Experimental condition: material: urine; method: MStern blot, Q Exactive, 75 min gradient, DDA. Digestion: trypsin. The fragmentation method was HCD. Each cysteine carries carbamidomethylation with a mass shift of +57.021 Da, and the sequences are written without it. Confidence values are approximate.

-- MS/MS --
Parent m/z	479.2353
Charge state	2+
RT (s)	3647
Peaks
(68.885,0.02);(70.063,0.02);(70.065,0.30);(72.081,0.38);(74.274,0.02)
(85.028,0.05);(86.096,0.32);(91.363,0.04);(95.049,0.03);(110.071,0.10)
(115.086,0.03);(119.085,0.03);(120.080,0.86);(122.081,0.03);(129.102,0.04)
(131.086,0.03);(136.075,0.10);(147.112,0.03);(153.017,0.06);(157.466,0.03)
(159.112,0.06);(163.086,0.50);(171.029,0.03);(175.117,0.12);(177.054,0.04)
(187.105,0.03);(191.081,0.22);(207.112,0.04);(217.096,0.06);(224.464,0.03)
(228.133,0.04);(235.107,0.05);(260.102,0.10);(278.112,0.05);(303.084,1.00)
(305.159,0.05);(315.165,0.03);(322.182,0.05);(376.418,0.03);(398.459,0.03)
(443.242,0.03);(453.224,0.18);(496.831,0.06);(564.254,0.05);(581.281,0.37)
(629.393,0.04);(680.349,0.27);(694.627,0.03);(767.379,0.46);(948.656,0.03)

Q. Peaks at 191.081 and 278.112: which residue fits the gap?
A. The spacing of 87.031 matches serine (S), whose residue mass is 87.032.

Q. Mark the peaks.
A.
175.12,y1
322.18,y2
453.22,y3
581.28,y4
680.35,y5
767.38,y6
191.08,b1
278.11,b2
305.16,y2-NH3
564.25,y4-NH3
260.10,b2-H2O
163.09,a1
159.11,internal SV-CO
187.11,internal SV
228.13,internal VQ
315.17,internal SVQ
72.08,imm V
120.08,imm F

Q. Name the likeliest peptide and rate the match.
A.
  [+43.0058]-FSVQMFR, secure

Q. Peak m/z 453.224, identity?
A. Peak m/z 453.224 -> y3: the last 3 residues (MFR), charge 1+.

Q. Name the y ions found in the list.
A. y1, y2, y3, y4, y5 and y6.

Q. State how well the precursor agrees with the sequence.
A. The error is +2.3 ppm relative to the theoretical m/z of 479.2342.

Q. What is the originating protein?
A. Uromodulin (UMOD, P07911), residues 548 to 554.